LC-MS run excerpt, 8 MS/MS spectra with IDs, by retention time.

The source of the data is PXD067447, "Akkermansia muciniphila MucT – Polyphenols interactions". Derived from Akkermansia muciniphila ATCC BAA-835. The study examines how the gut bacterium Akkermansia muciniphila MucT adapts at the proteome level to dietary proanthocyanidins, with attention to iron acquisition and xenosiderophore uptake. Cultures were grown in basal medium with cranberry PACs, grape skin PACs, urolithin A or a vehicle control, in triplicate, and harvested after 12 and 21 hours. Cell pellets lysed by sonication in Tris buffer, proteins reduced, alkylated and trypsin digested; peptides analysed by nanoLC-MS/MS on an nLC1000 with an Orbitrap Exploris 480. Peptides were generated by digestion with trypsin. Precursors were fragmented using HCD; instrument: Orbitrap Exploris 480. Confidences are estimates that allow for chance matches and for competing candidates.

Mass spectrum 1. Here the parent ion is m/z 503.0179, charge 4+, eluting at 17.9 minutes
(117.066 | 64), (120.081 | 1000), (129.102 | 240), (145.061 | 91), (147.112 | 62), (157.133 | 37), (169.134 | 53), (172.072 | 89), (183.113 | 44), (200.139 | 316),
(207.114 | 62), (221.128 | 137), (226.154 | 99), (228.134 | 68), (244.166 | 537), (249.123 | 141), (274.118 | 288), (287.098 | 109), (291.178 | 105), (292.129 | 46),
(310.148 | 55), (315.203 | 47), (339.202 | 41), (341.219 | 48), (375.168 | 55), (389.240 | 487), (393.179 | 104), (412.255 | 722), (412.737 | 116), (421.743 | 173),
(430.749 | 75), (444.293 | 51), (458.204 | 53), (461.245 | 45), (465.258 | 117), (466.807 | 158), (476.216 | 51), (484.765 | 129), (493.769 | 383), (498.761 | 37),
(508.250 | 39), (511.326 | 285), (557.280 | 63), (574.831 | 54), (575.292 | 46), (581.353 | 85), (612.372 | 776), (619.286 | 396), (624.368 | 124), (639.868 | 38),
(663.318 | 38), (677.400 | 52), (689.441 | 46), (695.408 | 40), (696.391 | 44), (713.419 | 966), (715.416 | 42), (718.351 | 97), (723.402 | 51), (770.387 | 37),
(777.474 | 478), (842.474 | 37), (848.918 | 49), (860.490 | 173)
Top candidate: KALNFYRDDSNALKEPK - 90%
Fragment annotation:
ion	m/z
imm. F	120.08
y1-H2O	129.10
y1	147.11
b2-NH3	183.11
b2	200.14
y2-H2O	226.15
y2	244.17
precursor-NH3⁴⁺	498.76
y14²⁺	848.92

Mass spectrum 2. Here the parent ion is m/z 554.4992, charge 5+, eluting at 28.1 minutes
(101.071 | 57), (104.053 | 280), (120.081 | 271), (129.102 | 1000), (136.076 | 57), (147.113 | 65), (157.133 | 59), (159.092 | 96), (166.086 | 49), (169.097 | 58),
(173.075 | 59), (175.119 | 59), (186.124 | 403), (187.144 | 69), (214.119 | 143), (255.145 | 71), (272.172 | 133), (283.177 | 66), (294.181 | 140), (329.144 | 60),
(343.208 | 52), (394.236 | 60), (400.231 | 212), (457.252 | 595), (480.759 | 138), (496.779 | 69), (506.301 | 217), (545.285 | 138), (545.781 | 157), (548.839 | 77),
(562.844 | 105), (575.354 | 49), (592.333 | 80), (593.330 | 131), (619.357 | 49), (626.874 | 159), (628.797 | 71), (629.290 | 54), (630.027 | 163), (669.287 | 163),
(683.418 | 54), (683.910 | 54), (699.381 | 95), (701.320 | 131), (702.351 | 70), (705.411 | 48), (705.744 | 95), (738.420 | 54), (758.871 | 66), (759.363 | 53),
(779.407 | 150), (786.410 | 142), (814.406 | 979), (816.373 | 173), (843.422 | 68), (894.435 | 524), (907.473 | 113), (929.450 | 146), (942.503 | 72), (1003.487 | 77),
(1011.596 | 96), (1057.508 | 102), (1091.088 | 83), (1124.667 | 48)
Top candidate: TKLRVIGENIQLFPRGGEGDMGGAPR - 90%
Fragment annotation:
ion	m/z
imm. Q	101.07
imm. M	104.05
imm. F	120.08
y1	175.12
y2-NH3	255.15
y2	272.17
y3	343.21
y4	400.23
y5	457.25
b9²⁺	506.30
b10²⁺	562.84
b11²⁺	626.87
y13²⁺	628.80
b12²⁺	683.42
y15²⁺	758.87
b9	1011.60
b20²⁺	1091.09

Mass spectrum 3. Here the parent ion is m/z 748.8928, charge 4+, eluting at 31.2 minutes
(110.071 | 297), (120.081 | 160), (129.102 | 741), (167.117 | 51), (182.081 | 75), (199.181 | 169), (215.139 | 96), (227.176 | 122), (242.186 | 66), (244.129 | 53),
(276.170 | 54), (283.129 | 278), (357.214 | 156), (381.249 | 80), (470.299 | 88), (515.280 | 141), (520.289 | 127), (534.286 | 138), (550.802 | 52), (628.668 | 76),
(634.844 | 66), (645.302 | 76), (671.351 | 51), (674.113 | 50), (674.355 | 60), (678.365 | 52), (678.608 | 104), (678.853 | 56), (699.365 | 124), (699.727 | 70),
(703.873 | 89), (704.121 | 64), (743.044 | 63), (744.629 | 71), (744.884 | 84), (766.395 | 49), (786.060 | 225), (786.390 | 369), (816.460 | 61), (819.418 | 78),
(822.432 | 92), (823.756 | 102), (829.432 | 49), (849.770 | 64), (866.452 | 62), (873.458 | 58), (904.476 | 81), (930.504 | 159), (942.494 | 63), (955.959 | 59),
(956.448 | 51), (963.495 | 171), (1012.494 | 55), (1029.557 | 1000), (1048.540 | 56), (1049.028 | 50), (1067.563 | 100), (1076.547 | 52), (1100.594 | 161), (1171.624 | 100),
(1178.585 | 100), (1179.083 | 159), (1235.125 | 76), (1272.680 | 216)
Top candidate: LGFKGLAENHPAYERGNIQMELKITY - 90%
Fragment annotation:
ion	m/z
imm. H	110.07
imm. F	120.08
y1	182.08
y2	283.13
b10²⁺	534.29
b19³⁺	699.37
b20³⁺	743.04
precursor-NH3⁴⁺	744.63
precursor-NH3⁴⁺ 13C	744.88
b21³⁺	786.06
b21³⁺ 13C	786.39
b8	816.46
b22³⁺	823.76
y22³⁺	849.77
b23³⁺	866.45
b9	930.50
y16²⁺	963.50
b19²⁺	1048.54
b10	1067.56
b21²⁺	1178.59
b21²⁺ 13C	1179.08
b22²⁺	1235.13

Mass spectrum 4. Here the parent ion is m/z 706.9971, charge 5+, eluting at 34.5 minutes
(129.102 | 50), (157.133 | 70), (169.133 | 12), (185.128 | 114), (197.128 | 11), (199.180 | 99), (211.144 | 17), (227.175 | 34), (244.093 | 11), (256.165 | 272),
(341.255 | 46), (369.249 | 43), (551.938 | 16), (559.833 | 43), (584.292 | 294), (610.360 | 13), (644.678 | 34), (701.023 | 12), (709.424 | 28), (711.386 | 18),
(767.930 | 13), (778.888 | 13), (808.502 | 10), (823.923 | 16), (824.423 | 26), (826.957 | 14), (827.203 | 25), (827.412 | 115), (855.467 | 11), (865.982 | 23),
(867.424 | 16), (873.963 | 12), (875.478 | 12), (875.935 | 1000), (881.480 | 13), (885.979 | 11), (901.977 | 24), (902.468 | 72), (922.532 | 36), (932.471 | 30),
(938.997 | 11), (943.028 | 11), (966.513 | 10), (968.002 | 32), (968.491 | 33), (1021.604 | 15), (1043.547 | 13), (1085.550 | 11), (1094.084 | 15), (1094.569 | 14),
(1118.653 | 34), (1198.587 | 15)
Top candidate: LLGADYEQLVNSKGKIAPVISDTPVNVSFKVTK - 90%
Fragment annotation:
ion	m/z
y1-H2O	129.10
a2	199.18
b2	227.18
y10²⁺	559.83
y11²⁺	610.36
y6	709.42
y13²⁺	711.39
y14²⁺	767.93
y7	808.50
y16²⁺	865.98
y8	922.53
y9	1021.60
b10-NH3	1085.55
y10	1118.65
b11-H2O	1198.59

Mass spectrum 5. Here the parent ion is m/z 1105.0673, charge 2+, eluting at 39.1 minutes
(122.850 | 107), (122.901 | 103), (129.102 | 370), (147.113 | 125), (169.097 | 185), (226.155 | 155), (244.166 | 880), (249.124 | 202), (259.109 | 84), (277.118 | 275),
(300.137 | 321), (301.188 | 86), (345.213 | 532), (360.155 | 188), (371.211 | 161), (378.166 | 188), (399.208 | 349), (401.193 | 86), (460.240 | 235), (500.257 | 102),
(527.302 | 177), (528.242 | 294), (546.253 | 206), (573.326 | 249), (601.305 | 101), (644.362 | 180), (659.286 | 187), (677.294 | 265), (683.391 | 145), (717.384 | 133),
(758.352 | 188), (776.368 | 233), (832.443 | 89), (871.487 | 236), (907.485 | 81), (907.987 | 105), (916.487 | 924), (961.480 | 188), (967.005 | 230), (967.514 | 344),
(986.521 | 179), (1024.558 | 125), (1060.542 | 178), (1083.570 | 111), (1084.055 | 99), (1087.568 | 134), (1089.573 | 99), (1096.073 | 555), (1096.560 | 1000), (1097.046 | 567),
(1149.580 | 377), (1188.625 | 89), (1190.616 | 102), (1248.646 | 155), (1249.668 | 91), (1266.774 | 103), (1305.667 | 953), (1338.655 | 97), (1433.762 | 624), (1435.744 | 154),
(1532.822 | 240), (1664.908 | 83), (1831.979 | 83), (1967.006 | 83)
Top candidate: EFTPAMVKGVYDNLALDTPK - 99%
Fragment annotation:
ion	m/z
y1-H2O	129.10
y1	147.11
PA internal	169.10
y2-H2O	226.16
y2	244.17
a2	249.12
b2-H2O	259.11
b2	277.12
PAM internal	300.14
y3	345.21
b3-H2O	360.16
b3	378.17
PAMV internal	399.21
y4	460.24
PAMVK internal	527.30
b5-H2O	528.24
b5	546.25
y5	573.33
y6	644.36
b6-H2O	659.29
b6	677.29
y13²⁺	717.38
b7-H2O	758.35
b7	776.37
y15²⁺	832.44
y8	871.49
y17-H2O²⁺	907.49
y17-H2O²⁺ 13C	907.99
y17²⁺	916.49
b9	961.48
y18²⁺	967.01
y18²⁺ 13C	967.51
y9	986.52
b10	1060.54
precursor-NH3²⁺	1096.56
y10	1149.58
y11	1248.65
y12	1305.67
y13	1433.76
y14	1532.82
y17	1831.98

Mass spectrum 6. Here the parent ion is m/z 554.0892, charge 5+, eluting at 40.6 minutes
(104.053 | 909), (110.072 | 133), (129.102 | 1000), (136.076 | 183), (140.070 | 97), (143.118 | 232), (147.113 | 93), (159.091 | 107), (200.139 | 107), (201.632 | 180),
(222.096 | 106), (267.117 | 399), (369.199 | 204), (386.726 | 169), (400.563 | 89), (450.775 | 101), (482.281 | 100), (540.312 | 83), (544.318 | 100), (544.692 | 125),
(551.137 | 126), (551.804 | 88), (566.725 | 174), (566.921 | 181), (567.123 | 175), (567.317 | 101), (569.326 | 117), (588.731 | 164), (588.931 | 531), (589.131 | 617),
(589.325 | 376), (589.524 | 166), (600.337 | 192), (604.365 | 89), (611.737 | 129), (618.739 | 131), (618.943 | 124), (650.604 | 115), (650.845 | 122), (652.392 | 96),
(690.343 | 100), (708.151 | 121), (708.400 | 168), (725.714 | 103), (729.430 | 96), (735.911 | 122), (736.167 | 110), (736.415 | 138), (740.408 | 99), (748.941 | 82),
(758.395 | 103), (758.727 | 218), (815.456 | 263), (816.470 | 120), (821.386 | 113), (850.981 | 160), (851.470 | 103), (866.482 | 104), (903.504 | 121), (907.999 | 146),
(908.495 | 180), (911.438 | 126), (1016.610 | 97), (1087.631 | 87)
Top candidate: MYAKPETMNAGDLEKALADLDKTIK - 90%
Fragment annotation:
ion	m/z
imm. M	104.05
y1-H2O	129.10
imm. Y	136.08
y1	147.11
a2	267.12
y10²⁺	544.32
y5	604.37
y13²⁺	729.43
y21³⁺	758.40
y21³⁺ 13C	758.73
y15²⁺	815.46
b7	821.39
y16²⁺	850.98
y8	903.50
y17²⁺	908.00
y17²⁺ 13C	908.50
y9	1016.61
y10	1087.63
Probably mixed in: AVTKEWDEWKALLPHVDVGLLHGR (5+), giving y3 369.20, y4 482.28, y6 652.39, y8 866.48

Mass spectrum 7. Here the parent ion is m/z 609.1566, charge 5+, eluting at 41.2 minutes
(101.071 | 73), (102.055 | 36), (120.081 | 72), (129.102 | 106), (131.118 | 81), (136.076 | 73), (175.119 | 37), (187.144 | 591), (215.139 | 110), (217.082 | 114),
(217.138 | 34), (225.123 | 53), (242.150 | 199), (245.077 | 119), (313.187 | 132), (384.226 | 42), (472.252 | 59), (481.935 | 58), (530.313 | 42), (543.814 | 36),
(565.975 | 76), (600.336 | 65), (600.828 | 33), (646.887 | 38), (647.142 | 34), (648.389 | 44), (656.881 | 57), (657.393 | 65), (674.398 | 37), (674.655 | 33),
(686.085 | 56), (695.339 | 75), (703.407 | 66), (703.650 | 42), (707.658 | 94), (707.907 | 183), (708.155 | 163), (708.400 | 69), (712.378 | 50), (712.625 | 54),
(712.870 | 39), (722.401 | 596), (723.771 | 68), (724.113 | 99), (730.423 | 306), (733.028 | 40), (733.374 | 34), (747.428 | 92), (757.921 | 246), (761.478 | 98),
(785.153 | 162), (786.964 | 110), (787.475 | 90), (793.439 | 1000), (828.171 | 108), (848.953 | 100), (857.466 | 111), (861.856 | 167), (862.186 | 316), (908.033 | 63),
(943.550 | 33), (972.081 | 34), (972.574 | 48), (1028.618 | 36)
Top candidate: TLDETEALLLKNKIFIDRLQGVGVISR - 99%
Fragment annotation:
ion	m/z
imm. Q	101.07
imm. E	102.06
imm. F	120.08
y1	175.12
a2	187.14
b2	215.14
GVGV internal	313.19
y17³⁺	648.39
y12²⁺	656.88
y18³⁺	686.09
y19³⁺	723.77
y13²⁺	730.42
y20³⁺	761.48
y21³⁺	785.15
y14²⁺	786.96
y22³⁺	828.17
y23³⁺	861.86
y23³⁺ 13C	862.19
y16²⁺	908.03
y17²⁺	972.08
y18²⁺	1028.62

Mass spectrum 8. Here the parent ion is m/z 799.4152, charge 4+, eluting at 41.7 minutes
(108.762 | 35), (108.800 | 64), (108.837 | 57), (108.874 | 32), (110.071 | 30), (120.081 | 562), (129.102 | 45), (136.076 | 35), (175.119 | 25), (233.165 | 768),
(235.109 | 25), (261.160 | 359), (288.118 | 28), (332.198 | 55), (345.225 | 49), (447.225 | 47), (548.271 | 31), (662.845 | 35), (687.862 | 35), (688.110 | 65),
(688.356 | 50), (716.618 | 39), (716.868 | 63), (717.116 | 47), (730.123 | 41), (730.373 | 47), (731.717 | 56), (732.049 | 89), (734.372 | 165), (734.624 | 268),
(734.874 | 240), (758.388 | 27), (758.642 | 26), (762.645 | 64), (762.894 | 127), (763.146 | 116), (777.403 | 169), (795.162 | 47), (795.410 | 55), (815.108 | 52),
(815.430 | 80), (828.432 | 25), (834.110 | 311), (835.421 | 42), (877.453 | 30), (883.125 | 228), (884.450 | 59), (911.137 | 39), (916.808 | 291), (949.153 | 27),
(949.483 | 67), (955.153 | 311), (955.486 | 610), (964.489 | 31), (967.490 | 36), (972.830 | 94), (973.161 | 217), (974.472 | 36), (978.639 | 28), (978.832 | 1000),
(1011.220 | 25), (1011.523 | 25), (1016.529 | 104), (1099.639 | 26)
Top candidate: FLADTFGLHSLSTGSLLRREVESCTELGR - 90%
Fragment annotation:
ion	m/z
imm. H	110.07
imm. F	120.08
y1	175.12
a2	233.17
b2	261.16
ADT internal	288.12
b3	332.20
y3	345.23
b4	447.23
b5	548.27
y26⁴⁺	716.62
y26⁴⁺ 13C	716.87
y26⁴⁺ 13C2	717.12
y20³⁺	731.72
y20³⁺ 13C	732.05
y27⁴⁺	734.37
y27⁴⁺ 13C	734.62
y27⁴⁺ 13C2	734.87
y28⁴⁺	762.65
y28⁴⁺ 13C	762.89
y28⁴⁺ 13C2	763.15
y21³⁺	777.40
precursor-NH3⁴⁺	795.16
precursor-NH3⁴⁺ 13C	795.41
y23³⁺	834.11
y24³⁺	883.13
y25³⁺	916.81
y26³⁺	955.15
y26³⁺ 13C	955.49
y27³⁺	978.83
y28³⁺	1016.53